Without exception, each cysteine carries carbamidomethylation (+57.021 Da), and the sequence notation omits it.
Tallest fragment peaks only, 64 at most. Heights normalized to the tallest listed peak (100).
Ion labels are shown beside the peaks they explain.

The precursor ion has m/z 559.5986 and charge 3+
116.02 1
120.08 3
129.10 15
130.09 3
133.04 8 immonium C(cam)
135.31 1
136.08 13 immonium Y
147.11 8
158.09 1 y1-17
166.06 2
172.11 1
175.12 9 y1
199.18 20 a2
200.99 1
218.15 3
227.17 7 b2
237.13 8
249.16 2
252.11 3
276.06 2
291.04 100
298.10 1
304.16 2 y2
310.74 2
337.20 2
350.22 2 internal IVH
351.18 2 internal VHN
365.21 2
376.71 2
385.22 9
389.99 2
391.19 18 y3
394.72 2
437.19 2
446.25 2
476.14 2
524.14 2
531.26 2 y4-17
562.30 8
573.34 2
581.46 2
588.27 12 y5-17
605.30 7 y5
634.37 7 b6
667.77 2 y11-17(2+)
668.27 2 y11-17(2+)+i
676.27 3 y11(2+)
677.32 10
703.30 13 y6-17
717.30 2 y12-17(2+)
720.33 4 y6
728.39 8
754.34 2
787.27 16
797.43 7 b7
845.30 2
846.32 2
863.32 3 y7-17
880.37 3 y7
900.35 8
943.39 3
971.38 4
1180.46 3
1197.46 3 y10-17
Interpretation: LIVHNGYCDGR[Deamidated]SER
Match confidence: probable
Modifications: citrullination on R11; Calculated monoisotopic mass: 1675.7737 Da; Precursor mass error: +0.2 ppm; Share of listed intensity explained: 38%; Backbone bonds with an ion: 9 of 13; Protein's organism: Homo sapiens; Measured neutral mass: 1675.774 Da; Order not shown by the fragments: H4-G6, G10-R11

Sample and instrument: Organism(s): Homo sapiens. Sample conditions: material: urine; time: within 72 hours of birth; extract: MStern Blotting tryptic digest. Proteins were subjected to digestion with trypsin. Run on Q Exactive, fragmented with HCD.